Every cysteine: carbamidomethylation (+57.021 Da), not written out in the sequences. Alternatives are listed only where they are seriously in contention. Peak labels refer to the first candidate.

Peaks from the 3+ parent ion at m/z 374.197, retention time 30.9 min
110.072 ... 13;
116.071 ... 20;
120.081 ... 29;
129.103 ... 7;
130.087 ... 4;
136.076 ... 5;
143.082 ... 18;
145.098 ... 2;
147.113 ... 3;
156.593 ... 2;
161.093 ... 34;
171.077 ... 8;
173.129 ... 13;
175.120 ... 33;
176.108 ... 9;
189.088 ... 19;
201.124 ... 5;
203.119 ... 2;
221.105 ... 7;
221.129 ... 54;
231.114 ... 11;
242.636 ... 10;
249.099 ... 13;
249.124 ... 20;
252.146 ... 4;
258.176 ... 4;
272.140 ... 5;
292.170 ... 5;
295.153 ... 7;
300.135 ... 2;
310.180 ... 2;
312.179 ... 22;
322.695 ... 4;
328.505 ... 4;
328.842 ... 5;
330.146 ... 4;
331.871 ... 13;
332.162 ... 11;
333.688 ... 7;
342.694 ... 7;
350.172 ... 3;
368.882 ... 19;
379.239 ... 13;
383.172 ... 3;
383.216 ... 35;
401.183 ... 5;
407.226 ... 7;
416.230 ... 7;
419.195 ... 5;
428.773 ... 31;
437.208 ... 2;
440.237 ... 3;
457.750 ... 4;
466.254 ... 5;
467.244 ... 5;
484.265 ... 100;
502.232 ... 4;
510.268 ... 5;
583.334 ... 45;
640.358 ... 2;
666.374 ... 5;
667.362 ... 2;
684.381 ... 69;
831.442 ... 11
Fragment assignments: y1 175.12; y2 312.18; y2^2+ 156.59; y3 383.22; y4 484.27; y4^2+ 242.64; y5 583.33; y5^2+ 292.17; y6 684.38; y6^2+ 342.69; y7^2+ 416.23; y9^2+ 510.27; b2 189.09; b4 437.21; y2-NH3 295.15; y4-H2O 466.25; y6-H2O 666.37; y6-NH3 667.36; y6-H2O^2+ 333.69; y7-H2O^2+ 407.23; y8-H2O^2+ 457.75; b2-H2O 171.08; b4-H2O 419.20; a2 161.09; internal-TV-CO 173.13; internal-TV 201.12; internal-TF-CO 221.13; internal-TF-H2O 231.11; internal-TF 249.12; internal-TFT-H2O 332.16; internal-TFT 350.17; immonium H 110.07; immonium F 120.08
Top hit: TSTFTVTAHR, probability 0.99
Modified residues: none | Molecular formula: C48H77N15O16 | Cleavages seen: 9 of 9 | Protein: Transmembrane protein 25 (TMEM25, Q86YD3) | Location: 91-100 | Residues whose order the peaks leave open: none

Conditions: Derived from Homo sapiens. Fragmentation was done with HCD.